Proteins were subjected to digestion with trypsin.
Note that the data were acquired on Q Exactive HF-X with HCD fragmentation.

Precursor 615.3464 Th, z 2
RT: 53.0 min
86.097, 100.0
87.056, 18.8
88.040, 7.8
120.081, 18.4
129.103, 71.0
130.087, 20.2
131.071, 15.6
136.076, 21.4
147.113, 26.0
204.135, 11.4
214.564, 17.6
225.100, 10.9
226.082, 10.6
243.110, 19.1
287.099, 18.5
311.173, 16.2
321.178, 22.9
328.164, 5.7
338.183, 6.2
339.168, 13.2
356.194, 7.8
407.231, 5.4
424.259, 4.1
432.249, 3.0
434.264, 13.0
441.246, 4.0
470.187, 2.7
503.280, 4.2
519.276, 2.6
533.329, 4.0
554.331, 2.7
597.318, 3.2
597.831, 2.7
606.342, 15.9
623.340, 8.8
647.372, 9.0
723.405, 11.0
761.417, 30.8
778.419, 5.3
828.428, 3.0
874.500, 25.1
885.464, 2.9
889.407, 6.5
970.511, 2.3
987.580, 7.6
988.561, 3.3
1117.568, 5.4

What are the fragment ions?
147.113 y1 +K | 321.178 y3 +SS | 434.264 y4 +L | 533.329 y5 +V | 647.372 y6 +N | 761.417 y7 +N | 874.500 y8 +I | 987.580 y9 +I | 243.110 b2 +QN | 356.194 b3 +I | 129.103 y1-H2O | 130.087 y1-NH3 | 225.100 b2-H2O | 226.082 b2-NH3 | 338.183 b3-H2O | 339.168 b3-NH3 | 778.419 b7-H2O | 606.342 parent-H2O++ | 328.164 int(NNV) | 441.246 int(INNV) | 86.097 imm. L/I | 87.056 imm. N

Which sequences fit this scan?
QNIINNVLSSK
ID confidence: 0.99
Alternative assignments: none found

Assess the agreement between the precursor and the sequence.
The theoretical value, m/z 615.3461, yields a relative error of +0.6 ppm.

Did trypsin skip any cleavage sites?
No missed sites.

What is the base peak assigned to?
The peak at m/z 86.097 is imm. L/I: the immonium ion of leucine or isoleucine.